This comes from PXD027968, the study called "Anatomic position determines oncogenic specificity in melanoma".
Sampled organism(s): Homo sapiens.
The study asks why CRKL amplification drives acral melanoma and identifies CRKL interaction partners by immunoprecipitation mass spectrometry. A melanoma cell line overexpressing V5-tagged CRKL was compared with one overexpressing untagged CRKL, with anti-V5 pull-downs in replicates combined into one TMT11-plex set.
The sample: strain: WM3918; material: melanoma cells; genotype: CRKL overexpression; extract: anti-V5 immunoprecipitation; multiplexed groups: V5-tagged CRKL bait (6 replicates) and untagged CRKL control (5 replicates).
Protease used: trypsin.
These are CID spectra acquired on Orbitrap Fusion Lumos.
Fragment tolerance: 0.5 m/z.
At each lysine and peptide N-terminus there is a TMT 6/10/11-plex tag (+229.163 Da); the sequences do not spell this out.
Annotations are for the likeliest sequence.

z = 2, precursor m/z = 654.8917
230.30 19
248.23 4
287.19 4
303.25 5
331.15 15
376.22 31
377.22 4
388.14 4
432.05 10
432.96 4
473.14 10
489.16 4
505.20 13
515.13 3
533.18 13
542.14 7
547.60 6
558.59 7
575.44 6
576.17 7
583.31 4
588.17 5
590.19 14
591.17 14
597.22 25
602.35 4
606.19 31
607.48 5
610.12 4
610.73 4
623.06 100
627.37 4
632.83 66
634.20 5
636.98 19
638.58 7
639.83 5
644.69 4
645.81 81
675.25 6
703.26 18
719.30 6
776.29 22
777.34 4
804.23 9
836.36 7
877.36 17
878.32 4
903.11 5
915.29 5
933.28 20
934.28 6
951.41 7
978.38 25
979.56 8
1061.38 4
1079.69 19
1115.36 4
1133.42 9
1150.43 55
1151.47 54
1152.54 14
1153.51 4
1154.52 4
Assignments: {"y1": 376.22, "y3": 606.19, "y4": 719.30, "y5": 776.29, "y6": 877.36, "y7": 978.38, "b1": 331.15, "b2": 432.05, "b3": 533.18, "b4": 590.19, "b5": 703.26, "b6": 804.23, "b7": 933.28, "y3-18": 588.17, "b3-18": 515.13, "b7-18": 915.29, "a5": 675.25, "y2 or a3": 505.20, "parent-18^2": 645.81, "y1+i": 377.22, "b2+i": 432.96, "y5+i": 777.34, "y6+i": 878.32, "b7+i": 934.28, "y7+i": 979.56}
Top hit: TTTGITEK
Confidence: almost certain
Monoisotopic mass: 1307.7702 Da; Precursor error: -1.1 ppm; Bond coverage: 7 of 7; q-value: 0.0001; Taxon: Homo sapiens; Neutral mass: 1307.769 Da; Order not fixed by the main ion series: none